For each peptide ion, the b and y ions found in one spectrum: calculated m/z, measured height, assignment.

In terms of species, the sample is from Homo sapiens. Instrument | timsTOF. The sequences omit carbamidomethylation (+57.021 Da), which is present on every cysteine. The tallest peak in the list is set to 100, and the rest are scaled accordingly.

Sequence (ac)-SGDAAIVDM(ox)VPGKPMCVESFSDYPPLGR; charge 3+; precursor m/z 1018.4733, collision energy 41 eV
442.277:46 "y4"
526.264:87 "y9++"
539.330:54 "y5"
698.842:52 "b14++"
702.393:71 "y6"
764.363:86 "b15++"
771.352:52 "b8"
817.420:56 "y7"
877.897:32 "y15++"
893.912:20 "b17++"
904.452:48 "y8"
958.434:53 "b18++"
970.456:55 "y17++"
1001.950:20 "b19++"
1017.456:39 "b10"
1018.982:100 "y18++"
1051.521:26 "y9"
1068.516:70 "y19++"
1119.000:52 "b21++"
1138.553:16 "y10"
1176.513:24 "b22++"
1199.547:53 "y21++"
1249.082:70 "y22++"
1258.045:84 "b23++"
1305.624:8 "y23++"
1306.571:45 "b24++"
1355.098:35 "b25++"
1366.664:30 "y12"
1376.661:34 "y25++"
1411.640:50 "b26++"

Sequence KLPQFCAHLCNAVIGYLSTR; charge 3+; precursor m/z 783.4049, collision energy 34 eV
363.199:25 "y3"
548.292:87 "b9++"
696.367:80 "y6"
770.382:90 "b13++"
809.452:100 "y7"
982.493:63 "b8"
1054.014:64 "y18++"
1093.600:24 "y10"

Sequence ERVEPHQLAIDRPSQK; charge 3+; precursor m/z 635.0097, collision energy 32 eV
514.262:78 "b4"
514.298:85 "y9++"
530.780:90 "b9++"
611.315:95 "b5"
615.357:32 "y5"
695.383:100 "y12++"
748.374:67 "b6"
843.468:82 "y7"
914.505:47 "y8"
1027.589:74 "y9"

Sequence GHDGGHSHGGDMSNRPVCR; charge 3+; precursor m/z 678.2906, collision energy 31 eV
367.136:79 "b4"
510.247:71 "y8++"
531.271:34 "y4"
648.248:57 "b7"
736.828:62 "y13++"
785.307:37 "b8"
862.379:84 "y16++"
919.892:100 "y17++"
929.876:56 "b18++"

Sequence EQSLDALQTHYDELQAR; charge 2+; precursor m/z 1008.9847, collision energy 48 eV
345.140:51 "b3"
374.215:100 "y3"
573.251:17 "b5"
644.289:54 "b6"
731.368:93 "y6"
757.373:68 "b7"
894.432:21 "y7"
1031.490:74 "y8"
1123.538:40 "b10"
1132.538:39 "y9"
1260.597:17 "y10"

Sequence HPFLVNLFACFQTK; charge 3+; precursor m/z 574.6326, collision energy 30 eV
376.219:38 "y3"
495.271:47 "b4"
523.287:42 "y4"
594.340:36 "b5"
683.318:66 "y5"
708.383:100 "b6"
754.355:86 "y6"
821.467:34 "b7"
901.424:31 "y7"

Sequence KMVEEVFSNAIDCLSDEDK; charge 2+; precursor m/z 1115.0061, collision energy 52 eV
488.254:58 "b4"
593.241:81 "y5"
716.365:58 "b6"
863.433:51 "b7"
866.356:37 "y7"
950.465:100 "b8"
981.383:45 "y8"
1248.629:26 "b11"
1279.547:33 "y11"
1366.579:39 "y12"

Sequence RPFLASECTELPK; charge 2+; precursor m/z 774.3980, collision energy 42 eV
244.166:100 "y2"
357.250:67 "y3"
585.351:89 "b5"
672.383:72 "b6"
747.371:36 "y6"
801.425:88 "b7"
1034.482:19 "y9"
1062.504:72 "b9"
1191.546:23 "b10"
1304.630:56 "b11"

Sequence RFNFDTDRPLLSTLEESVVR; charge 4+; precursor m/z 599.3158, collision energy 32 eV
460.288:55 "y4"
526.749:7 "b8++"
589.330:38 "y5"
631.817:71 "b10++"
718.373:100 "y6"
782.399:26 "b13++"
838.941:45 "b14++"
857.970:83 "y15++"
896.390:73 "b7"